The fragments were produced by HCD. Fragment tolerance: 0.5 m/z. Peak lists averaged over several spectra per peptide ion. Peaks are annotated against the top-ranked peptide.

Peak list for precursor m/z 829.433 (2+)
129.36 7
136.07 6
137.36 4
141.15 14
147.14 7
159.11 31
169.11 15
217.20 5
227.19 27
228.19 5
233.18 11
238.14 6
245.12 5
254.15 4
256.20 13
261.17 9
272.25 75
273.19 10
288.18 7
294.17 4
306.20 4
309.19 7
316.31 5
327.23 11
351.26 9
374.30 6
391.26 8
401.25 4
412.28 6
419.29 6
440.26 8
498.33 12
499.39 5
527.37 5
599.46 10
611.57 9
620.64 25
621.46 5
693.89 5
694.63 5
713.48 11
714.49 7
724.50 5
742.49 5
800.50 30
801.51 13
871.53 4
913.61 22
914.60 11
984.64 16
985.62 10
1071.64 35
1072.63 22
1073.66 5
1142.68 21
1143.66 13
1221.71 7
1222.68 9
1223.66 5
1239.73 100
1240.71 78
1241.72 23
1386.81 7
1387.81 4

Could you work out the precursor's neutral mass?
Subtract 1.00728 from the m/z and multiply the result by 2: 1656.851 Da.

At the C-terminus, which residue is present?
K, that is, lysine.

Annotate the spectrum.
{"141.15": "b2-H2O", "147.14": "y1", "159.11": "b2", "254.15": "b3-H2O", "272.25": "b3", "294.17": "y2", "351.26": "y3", "391.26": "a4", "401.25": "b4-H2O", "419.29": "b4", "498.33": "y4 or b5-H2O", "527.37": "y10-H2O++", "599.46": "y5", "611.57": "y12-H2O++", "620.64": "y12++", "693.89": "y13++", "713.48": "y6", "714.49": "y6 M+1", "800.50": "y7", "801.51": "y7 M+1", "913.61": "y8", "914.60": "y8 M+1", "984.64": "y9", "985.62": "y9 M+1", "1071.64": "y10", "1072.63": "y10 M+1", "1142.68": "y11", "1221.71": "y12-H2O", "1222.68": "y12-NH3", "1223.66": "y12-NH3 M+1", "1239.73": "y12", "1240.71": "y12 M+1", "1386.81": "y13", "1387.81": "y13 M+1"}

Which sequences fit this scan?
SALFPASALSNTFGFK
Conf.: 0.99